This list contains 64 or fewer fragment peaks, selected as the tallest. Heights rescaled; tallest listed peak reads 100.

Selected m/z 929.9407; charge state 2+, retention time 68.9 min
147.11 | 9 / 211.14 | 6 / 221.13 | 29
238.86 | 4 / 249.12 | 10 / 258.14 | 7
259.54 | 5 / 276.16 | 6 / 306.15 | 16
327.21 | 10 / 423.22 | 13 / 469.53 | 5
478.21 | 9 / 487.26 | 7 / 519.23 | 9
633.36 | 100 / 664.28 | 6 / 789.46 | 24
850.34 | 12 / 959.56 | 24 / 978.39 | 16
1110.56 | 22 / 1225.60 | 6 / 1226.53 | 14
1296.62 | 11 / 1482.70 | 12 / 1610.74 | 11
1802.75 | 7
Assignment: TFGAGEADC[Trioxidation]GLRPLFEK
Estimated confidence: 90%
Mods: trioxidation on C9; Mass error: +5.4 ppm; Share of listed intensity explained: 80%; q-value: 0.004; Residues whose order the peaks leave open: T1-F2, G5-E6, A7-D8, G10-L11, P13-L14
Peak annotations: 147.11 y1 | 211.14 internal PL | 221.13 a2 | 249.12 b2 | 258.14 y2-H2O | 276.16 y2 | 306.15 b3 | 327.21 internal GLR | 423.22 y3 | 478.21 internal C[Trioxidation]GLR | 487.26 internal PLFE | 633.36 y5 | 789.46 y6 | 959.56 y8 | 1110.56 y9 | 1296.62 y11 | 1482.70 y13 | 1610.74 y15

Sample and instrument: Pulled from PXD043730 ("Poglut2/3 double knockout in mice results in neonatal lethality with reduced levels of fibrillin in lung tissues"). The sample was obtained from Mus musculus. The digestion used trypsin. MS instrument: Q Exactive | fragmentation: HCD.